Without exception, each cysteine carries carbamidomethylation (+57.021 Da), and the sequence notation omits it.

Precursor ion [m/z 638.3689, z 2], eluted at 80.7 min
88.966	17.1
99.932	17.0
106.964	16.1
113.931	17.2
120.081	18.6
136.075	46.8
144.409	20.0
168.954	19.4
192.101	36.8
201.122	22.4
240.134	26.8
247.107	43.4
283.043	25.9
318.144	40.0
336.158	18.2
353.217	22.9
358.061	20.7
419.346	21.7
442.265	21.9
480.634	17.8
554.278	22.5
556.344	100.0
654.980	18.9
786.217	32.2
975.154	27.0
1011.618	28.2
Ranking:
1. YTAVSVVPAALGK: 0.90
PTMs: none; Error: -0.1 ppm; Intensity explained: 48%; Cleavages seen: 3 of 12; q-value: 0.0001; Protein: Prostamide/prostaglandin F synthase (prxl2b, A0A671W319); Position in protein: 107-119; Observed mass: 1274.723 Da; Residues the ladder does not order: Y1-T2, V4-V7, P8-K13
Marked peaks:
88.966	17.1 ?
99.932	17.0 ?
106.964	16.1 ?
113.931	17.2 ?
120.081	18.6 ?
136.075	46.8 imm(Y)
144.409	20.0 ?
168.954	19.4 ?
192.101	36.8 ?
201.122	22.4 ?
240.134	26.8 int(PAA)
247.107	43.4 b2-H2O
283.043	25.9 ?
318.144	40.0 b3-H2O
336.158	18.2 b3
353.217	22.9 int(PAAL)
358.061	20.7 ?
419.346	21.7 ?
442.265	21.9 y5-NH3
480.634	17.8 ?
554.278	22.5 ?
556.344	100.0 y6
654.980	18.9 ?
786.217	32.2 ?
975.154	27.0 ?
1011.618	28.2 y11

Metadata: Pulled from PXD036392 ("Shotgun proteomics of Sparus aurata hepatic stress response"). Source species: Sparus aurata. Experimental condition: material: liver; trial: overcrowding; time: 54 days. Enzyme: trypsin. Instrument | Q Exactive.